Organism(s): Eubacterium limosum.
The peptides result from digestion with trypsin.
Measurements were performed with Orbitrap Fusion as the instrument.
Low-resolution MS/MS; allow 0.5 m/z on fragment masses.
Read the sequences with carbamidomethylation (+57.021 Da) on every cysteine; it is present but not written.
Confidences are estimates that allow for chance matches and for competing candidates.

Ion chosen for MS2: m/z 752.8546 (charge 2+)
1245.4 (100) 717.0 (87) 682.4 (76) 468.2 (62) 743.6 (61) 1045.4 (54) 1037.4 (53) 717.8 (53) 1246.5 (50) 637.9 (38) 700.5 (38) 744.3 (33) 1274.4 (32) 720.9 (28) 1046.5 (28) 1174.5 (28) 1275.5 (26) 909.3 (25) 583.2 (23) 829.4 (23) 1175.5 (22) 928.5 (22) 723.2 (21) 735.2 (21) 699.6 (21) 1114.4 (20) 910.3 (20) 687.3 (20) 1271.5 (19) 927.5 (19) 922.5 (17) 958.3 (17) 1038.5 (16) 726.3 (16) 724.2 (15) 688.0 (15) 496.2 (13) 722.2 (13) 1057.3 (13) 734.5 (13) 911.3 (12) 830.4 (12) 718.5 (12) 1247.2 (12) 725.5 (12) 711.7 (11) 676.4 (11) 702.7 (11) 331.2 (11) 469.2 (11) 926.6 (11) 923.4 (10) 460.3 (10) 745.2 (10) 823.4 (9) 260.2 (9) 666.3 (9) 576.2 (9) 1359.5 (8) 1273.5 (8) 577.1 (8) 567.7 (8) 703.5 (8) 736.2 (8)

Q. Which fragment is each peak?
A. [(468.2, "y4"), (583.2, "y5 +D"), (682.4, "y6 +V"), (829.4, "y7 +F"), (958.3, "y8 +E"), (1045.4, "y9 +S"), (1174.5, "y10 +E"), (1245.4, "y11 +A"), (687.3, "y12++ +K"), (260.2, "b2 +MK"), (331.2, "b3 +A"), (460.3, "b4 +E"), (676.4, "b6 +SE"), (823.4, "b7 +F"), (922.5, "b8 +V"), (1037.4, "b9 +D"), (1271.5, "b11 +YA"), (743.6, "p-H2O++"), (469.2, "y4 13C"), (830.4, "y7 13C"), (923.4, "b8 13C"), (1038.5, "b9 13C"), (1046.5, "y9 13C"), (1175.5, "y10 13C"), (1246.5, "y11 13C")]

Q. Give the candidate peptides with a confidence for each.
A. MKAESEFVDYASK - very strong, 99%

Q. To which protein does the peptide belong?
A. Isocitrate dehydrogenase (B2M23_14810, A0AAC9W3J3), residues 30 to 42 (shared; other genes: 2).

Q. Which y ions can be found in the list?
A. y4, y5, y6, y7, y8, y9, y10, y11 and y12.

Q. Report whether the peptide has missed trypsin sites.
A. The missed-cleavage count is 1, with no cut after K2.